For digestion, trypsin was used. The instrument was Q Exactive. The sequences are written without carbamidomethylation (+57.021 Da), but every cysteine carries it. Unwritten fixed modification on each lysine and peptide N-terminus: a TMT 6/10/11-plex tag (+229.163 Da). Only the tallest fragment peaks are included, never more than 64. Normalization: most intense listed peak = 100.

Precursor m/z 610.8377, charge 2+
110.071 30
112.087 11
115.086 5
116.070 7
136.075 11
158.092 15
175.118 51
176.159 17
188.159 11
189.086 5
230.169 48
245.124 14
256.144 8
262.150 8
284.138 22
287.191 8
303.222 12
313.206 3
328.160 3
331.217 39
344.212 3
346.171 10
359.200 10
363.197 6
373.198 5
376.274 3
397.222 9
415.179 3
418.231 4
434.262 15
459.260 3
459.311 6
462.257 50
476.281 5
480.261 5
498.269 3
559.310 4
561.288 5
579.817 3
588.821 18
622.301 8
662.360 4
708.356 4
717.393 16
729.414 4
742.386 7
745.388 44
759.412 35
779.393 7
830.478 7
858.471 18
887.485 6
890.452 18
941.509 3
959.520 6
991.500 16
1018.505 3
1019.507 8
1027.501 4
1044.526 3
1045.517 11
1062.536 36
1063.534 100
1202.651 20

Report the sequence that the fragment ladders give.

A precursor at m/z 610.8377 with charge 2+ means a neutral mass of 1219.661 Da.

y series, C-terminal residue first, counted from water plus a proton (19.018):
y1 175.118: +156.100 = R
y2 262.150: +87.032 = S
y3 363.197: +101.047 = T
y4 476.281: +113.084 = L/I
y5 662.360: +186.079 = W
y6 759.412: +97.052 = P
y7 890.452: +131.040 = M
Taking the last y ion from MH+ leaves 330.22 = T with the terminal +229.16

Take a proton (1.007) as the start and read the b series from the N-terminus:
b1 331.217: +330.210 = T with the terminal +229.16
b2 462.257: +131.040 = M
b3 559.310: +97.053 = P
b4 745.388: +186.078 = W
b5 858.471: +113.083 = L/I
b6 959.520: +101.049 = T
(MH+ - H2O) less the final b ion: 243.14 = a gap that fits R + S (order open)

TMPWLTSR, calculated mass 1219.659 Da, is the peptide that was matched. Caveat: nothing in these steps tells L from I.

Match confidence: very high
Interpreted peaks: 112.087 -> Imm-R-NH3 | 158.092 -> y1-NH3 | 175.118 -> y1 | 189.086 -> int(TS) | 230.169 -> cleaved tag | 245.124 -> y2-NH3 | 256.144 -> int(PW-CO) | 262.150 -> y2 | 284.138 -> int(PW) | 303.222 -> a1 | 331.217 -> b1 | 346.171 -> y3-NH3 | 363.197 -> y3 | 397.222 -> int(PWL) | 415.179 -> int(MPW) | 434.262 -> a2 | 459.260 -> y4-NH3 | 462.257 -> b2 | 476.281 -> y4 | 498.269 -> int(PWLT) | 559.310 -> b3 | 662.360 -> y5 | 717.393 -> a4 | 742.386 -> y6-NH3 | 745.388 -> b4 | 759.412 -> y6 | 830.478 -> a5 | 858.471 -> b5 | 890.452 -> y7 | 941.509 -> b6-H2O | 959.520 -> b6